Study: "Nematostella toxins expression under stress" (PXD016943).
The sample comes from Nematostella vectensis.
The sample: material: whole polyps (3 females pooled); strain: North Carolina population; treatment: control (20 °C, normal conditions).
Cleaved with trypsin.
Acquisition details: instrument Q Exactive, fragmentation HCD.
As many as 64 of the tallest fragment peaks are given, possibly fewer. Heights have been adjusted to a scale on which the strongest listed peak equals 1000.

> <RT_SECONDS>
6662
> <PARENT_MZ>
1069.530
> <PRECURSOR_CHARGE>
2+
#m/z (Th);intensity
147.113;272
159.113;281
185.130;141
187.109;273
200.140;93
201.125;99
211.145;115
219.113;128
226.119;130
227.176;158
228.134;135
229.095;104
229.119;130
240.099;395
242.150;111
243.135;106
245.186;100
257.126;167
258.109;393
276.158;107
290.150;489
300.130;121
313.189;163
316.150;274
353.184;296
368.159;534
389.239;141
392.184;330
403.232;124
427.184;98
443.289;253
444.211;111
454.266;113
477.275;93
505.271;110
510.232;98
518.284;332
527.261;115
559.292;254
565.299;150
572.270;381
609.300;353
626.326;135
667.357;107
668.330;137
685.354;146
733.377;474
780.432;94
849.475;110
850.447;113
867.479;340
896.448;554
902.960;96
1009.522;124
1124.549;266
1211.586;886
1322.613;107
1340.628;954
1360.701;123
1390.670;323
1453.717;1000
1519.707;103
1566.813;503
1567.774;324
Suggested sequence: SVEQQLLESDIYSQELEK
Conf.: 0.90
Formula: C92H148N22O36 | Calculated mass: 2137.0427 Da | Explained intensity: 62% | Taxon: Nematostella vectensis | Order not fixed by the main ion series: S1-V2, S13-Q14
Peak identities: y12 1453.717; y11 1340.628; y10 1211.586; y7 896.448; y13 1566.813; y6 733.377; internal EQ-H2O 240.099; internal EQ 258.109; b5 572.270; y4 518.284; internal DIY 392.184; a2 159.113; b3 316.150; b2 187.109; y1 147.113; y9 1124.549; internal QQ 257.126; internal LL 227.176; b6 685.354; y3 389.239; b6-NH3 668.330; internal VE 229.119; y8 1009.522; b4 444.211; internal QL 242.150; y2 276.158; y11-H2O 1322.613; internal LE 243.135; internal VE-CO 201.125; b4-NH3 427.184; y15-H2O 2+ 902.960; b7-H2O 780.432